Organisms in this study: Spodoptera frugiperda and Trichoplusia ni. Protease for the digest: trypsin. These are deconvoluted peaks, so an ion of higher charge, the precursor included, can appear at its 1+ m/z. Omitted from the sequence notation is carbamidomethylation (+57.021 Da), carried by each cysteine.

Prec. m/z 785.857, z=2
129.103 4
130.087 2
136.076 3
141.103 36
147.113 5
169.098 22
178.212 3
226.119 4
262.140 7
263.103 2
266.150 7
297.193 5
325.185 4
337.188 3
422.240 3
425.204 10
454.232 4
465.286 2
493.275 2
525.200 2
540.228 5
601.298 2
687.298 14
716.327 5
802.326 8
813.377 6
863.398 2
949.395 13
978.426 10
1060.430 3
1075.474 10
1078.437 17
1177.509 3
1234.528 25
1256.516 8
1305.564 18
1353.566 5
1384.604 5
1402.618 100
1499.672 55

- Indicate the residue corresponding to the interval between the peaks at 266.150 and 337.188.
  The spacing of 71.038 matches alanine (A), whose residue mass is 71.037.

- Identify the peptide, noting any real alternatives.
  APPAGVEFDFDYDK
Reliability: 0.99

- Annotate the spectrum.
  y1-18 129.103 | y1-17 130.087 | immonium Y 136.076 | a2 141.103 | y1 147.113 | b2 169.098 | int PAG 226.119 | y2 262.140 | int FD 263.103 | b3 266.150 | int PAGV 325.185 | b4 337.188 | int PPAGV 422.240 | y3 425.204 | int PAGVE 454.232 | a6 465.286 | b6 493.275 | int FDFD 525.200 | y4 540.228 | int PAGVEF 601.298 | y5 687.298 | y6 802.326 | y7 949.395 | y8-18 1060.430 | y8 1078.437 | y9 1177.509 | y10 1234.528 | y11 1305.564 | y12-18 1384.604 | y12 1402.618 | y13 1499.672

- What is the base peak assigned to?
  Peak m/z 1402.618 -> y12: the last 12 residues (PAGVEFDFDYDK), charge 1+.

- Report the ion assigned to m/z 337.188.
  The signal at m/z 337.188 is annotated b4: the first 4 residues (APPA), charge 1+.

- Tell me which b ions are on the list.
  b2, b3, b4 and b6.